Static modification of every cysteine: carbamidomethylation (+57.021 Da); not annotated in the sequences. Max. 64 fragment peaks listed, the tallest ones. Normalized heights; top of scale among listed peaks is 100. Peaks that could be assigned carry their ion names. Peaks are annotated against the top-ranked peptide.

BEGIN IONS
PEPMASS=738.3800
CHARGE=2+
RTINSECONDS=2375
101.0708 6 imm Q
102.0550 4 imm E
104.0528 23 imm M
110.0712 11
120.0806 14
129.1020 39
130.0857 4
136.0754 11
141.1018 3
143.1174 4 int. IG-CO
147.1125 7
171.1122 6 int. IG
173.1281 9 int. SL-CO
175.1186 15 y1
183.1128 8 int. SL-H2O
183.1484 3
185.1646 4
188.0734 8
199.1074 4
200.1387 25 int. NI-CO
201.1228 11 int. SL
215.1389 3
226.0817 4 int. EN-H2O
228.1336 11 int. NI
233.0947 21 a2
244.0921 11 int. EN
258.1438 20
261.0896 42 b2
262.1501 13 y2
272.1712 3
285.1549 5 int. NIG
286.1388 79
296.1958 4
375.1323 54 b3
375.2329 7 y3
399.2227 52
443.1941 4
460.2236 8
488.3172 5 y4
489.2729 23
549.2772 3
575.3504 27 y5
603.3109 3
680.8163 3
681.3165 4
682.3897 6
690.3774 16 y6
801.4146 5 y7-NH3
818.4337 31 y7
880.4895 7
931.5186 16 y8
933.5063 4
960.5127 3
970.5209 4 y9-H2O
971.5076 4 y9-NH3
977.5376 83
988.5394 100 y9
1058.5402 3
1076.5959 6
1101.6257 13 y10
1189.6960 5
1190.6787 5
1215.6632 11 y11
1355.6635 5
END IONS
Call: MENIGLQDSLLSR (confident, 99%)
Modified residues: none; Molecular formula: C61H106N18O22S; Bonds covered: 11 of 12; From protein: DNA replication licensing factor MCM3 (MCM3, P25205); Order not fixed by the main ion series: M1-E2

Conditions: Sample origin: Homo sapiens. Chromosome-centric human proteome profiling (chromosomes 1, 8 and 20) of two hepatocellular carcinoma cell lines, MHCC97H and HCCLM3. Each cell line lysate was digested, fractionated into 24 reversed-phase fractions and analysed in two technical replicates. The sample: run type: fraction series; strain: MHCC97H; material: cells; health: hepatocellular carcinoma; method: Q Exactive, data-dependent LC-MS/MS. The peptide ions were fragmented by HCD.